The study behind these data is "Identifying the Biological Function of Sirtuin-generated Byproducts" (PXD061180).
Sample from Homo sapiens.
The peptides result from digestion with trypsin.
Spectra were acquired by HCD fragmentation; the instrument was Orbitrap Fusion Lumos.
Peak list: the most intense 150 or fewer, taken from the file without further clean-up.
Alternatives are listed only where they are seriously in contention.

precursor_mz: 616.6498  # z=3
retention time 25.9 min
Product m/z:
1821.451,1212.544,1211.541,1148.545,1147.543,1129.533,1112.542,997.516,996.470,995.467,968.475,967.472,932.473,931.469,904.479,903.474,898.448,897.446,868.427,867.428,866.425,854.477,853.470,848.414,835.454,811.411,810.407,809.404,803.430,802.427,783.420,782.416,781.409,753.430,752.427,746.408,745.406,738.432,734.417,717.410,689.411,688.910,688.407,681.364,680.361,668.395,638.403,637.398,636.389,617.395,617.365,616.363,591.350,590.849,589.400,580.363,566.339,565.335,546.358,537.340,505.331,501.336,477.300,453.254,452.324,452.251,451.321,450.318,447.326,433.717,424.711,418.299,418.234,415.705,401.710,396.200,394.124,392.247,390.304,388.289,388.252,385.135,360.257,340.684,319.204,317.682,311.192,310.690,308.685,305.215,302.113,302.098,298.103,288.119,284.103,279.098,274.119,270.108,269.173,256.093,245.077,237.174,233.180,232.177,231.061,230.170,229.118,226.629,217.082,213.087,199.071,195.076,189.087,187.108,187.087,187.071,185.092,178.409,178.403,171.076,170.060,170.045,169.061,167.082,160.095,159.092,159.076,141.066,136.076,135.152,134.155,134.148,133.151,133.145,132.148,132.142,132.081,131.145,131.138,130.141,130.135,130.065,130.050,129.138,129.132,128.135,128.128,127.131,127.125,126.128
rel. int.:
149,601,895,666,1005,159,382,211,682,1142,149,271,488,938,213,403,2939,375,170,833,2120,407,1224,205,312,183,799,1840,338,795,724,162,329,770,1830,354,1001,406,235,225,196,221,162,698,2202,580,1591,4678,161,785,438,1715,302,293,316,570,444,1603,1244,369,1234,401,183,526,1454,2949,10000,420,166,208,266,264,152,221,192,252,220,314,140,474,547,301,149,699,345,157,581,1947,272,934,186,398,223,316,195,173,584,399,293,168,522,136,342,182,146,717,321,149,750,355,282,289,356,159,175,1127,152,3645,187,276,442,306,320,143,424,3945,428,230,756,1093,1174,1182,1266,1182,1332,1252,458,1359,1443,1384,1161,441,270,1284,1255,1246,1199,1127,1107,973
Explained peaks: 126.128: tag reporter; 127.125: tag reporter; 127.131: tag reporter; 128.128: tag reporter; 128.135: tag reporter; 129.132: tag reporter; 129.138: tag reporter; 130.135: tag reporter; 130.141: tag reporter; 131.138: tag reporter; 131.145: tag reporter; 132.142: tag reporter; 132.148: tag reporter; 133.145: tag reporter; 133.151: tag reporter; 134.148: tag reporter; 134.155: tag reporter; 135.152: tag reporter; 159.076: EG-CO internal; 159.092: Imm-W; 160.095: Imm-W 13C; 169.061: EG-H2O internal; 187.071: EG internal; 189.087: TD-CO internal; 199.071: TD-H2O internal; 217.082: TD internal; 229.118: ID internal; 245.077: DE internal; 270.108: GET-H2O internal; 274.119: DW-CO internal; 288.119: GET internal; 302.098: DEG internal; 302.113: DW internal; 305.215: whole tag; 310.690: y2-NH3 2+; 311.192: y2-NH3 2+ 13C; 319.204: y2 2+; 418.234: y4-H2O 2+; 451.321: y1; 452.251: b1; 452.324: y1 13C; 453.254: b1 13C; 501.336: b2-CH4SO; 537.340: a2; 565.335: b2; 566.339: b2 13C; 616.363: b3-CH4SO; 617.365: b3-CH4SO 13C; 637.398: y2; 638.403: y2 13C; 680.361: b3; 681.364: b3 13C; 734.417: y3-H2O; 745.406: b4-CH4SO; 746.408: b4-CH4SO 13C; 752.427: y3; 753.430: y3 13C; 781.409: a4; 782.416: a4 13C; 802.427: b5-CH4SO; 803.430: b5-CH4SO 13C; 809.404: b4; 810.407: b4 13C; 811.411: b4 13C2; 848.414: b5-H2O; 853.470: y4; 854.477: y4 13C; 866.425: b5; 867.428: b5 13C; 868.427: b5 13C2; 931.469: b6-CH4SO; 932.473: b6-CH4SO 13C; 967.472: a6; 968.475: a6 13C; 995.467: b6; 996.470: b6 13C; 1147.543: b8-CH4SO; 1148.545: b8-CH4SO 13C; 1211.541: b8; 1212.544: b8 13C
Proposed peptide: (tmtpro)-M(ox)IDEGETDWK(tmtpro) - 0.99
Molecular formula: C68[13C]14H128N14[15N]4O27S; Calculated mass: 1846.9268 Da; Precursor error: +0.4 ppm; Share of listed intensity explained: 75%; Bond coverage: 9 of 9; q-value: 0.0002; Source protein: Inorganic pyrophosphatase (PPA1, Q15181); Taxon: Homo sapiens; Precursor neutral mass: 1846.928 Da; Peptide ends: one end was not made by the enzyme; Order taken from the database: none